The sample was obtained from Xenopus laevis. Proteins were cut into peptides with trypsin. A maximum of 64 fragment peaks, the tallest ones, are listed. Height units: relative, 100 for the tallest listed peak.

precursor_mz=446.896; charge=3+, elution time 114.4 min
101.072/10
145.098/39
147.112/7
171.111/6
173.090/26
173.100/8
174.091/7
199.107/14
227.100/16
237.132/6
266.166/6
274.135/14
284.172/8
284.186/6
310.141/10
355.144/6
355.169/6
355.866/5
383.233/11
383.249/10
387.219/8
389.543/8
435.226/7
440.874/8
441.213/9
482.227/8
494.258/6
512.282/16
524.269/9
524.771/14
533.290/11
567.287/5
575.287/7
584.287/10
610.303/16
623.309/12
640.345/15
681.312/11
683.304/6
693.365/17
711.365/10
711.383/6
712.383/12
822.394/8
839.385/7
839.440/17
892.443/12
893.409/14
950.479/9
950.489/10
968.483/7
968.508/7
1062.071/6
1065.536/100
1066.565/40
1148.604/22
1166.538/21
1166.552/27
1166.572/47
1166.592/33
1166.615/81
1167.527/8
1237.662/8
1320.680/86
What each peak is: y1 = 147.112, y2 = 284.172, y3 = 383.233, y4 = 512.282, y5 = 640.345, y6 = 711.383, y7 = 839.440, y8 = 968.483, y9 = 1065.536, y10 = 1166.572, b2 = 173.090, b3 = 274.135, y2-H2O = 266.166, y4-H2O = 494.258, y5-NH3 = 623.309, y6-H2O = 693.365, y7-NH3 = 822.394, y8-H2O = 950.479, y9-H2O++ = 524.269, y9-NH3++ = 524.771, y10-H2O = 1148.604, y10-NH3++ = 575.287, b5-H2O = 482.227, b6-H2O = 610.303, b7-H2O = 681.312, a2 = 145.098, p-NH3+++ = 441.213, internal TP-CO = 171.111, internal TP = 199.107, internal PE = 227.100, internal VH = 237.132, internal PEQAQE = 683.304, Imm-Q = 101.072, b2 13C = 174.091
ID: TATPEQAQEVHK
Chance of being right: 0.99
Other contenders: nothing close
Molecular formula: C56H91N17O21; Share of listed intensity explained: 52%; Order taken from the database: T1-A2